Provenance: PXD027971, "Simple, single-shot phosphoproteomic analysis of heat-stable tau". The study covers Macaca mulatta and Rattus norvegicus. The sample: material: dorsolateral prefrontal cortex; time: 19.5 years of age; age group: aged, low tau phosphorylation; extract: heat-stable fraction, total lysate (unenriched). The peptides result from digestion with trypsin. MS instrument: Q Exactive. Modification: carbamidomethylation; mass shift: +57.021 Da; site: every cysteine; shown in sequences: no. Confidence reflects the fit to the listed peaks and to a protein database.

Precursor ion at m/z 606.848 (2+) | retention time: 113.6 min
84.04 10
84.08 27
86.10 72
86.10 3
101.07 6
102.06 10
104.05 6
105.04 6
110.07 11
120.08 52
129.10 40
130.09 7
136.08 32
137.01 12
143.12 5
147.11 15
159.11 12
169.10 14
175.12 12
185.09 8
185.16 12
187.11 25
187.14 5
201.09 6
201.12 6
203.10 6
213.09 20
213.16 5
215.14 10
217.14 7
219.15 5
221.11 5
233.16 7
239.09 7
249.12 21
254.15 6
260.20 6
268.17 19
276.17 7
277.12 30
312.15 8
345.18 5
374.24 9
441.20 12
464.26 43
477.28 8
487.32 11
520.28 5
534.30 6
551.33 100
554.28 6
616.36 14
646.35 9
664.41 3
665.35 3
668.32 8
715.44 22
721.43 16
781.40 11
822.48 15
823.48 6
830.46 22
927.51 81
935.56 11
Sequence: VSVPDVELNLK, 99%
Modifications: none | Theoretical neutral mass: 1211.6762 Da | Backbone bonds with an ion: 9 of 10 | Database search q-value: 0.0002 | Measured neutral mass: 1211.681 Da | Residues whose order the peaks leave open: V1-S2
Assignments: 927.51 = y8; 86.10 = L/I immonium; 464.26 = y8 2+; 129.10 = y1-H2O; 84.08 = K-NH3 immonium; 187.11 = b2; 715.44 = y6; 830.46 = y7; 268.17 = b3-H2O; 147.11 = y1; 169.10 = b2-H2O; 616.36 = y5; 441.20 = internal PDVE; 159.11 = a2; 487.32 = y4; 102.06 = E immonium; 84.04 = E-H2O immonium; 374.24 = y3; 312.15 = internal VPD; 668.32 = internal PDVELN; 130.09 = y1-NH3; 260.20 = y2; 554.28 = internal PDVEL